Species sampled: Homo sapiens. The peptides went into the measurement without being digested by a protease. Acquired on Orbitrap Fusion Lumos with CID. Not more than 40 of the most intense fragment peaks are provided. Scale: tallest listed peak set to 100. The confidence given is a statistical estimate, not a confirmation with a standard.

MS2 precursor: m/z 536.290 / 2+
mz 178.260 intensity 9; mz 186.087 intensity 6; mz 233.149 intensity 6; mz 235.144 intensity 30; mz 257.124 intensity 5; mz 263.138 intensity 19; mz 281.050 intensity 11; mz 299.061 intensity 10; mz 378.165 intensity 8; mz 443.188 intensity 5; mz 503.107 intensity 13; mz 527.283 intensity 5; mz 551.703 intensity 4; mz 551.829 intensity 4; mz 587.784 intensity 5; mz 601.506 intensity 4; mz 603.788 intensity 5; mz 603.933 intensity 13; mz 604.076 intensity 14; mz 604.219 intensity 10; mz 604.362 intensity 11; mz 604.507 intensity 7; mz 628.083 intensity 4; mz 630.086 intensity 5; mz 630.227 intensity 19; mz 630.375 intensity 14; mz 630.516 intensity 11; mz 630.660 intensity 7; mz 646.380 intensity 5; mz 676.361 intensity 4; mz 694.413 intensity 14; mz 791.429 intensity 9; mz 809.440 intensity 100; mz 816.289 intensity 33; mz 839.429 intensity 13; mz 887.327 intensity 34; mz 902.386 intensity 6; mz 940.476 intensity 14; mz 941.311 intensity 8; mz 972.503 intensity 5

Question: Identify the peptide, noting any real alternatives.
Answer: VYDGKIYTL
Certainty: probable
Not ruled out: VYDAVKYTL (unlikely)
More than one peptide fits the precursor and some of the fragments.

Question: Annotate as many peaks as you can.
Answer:
233.15,y2+
694.41,y6+
809.44,y7+
972.50,y8+
263.14,b2+
378.17,b3+
676.36,b6+
839.43,b7+
940.48,b8+
791.43,y7-H2O+
235.14,a2+
527.28,prec-H2O++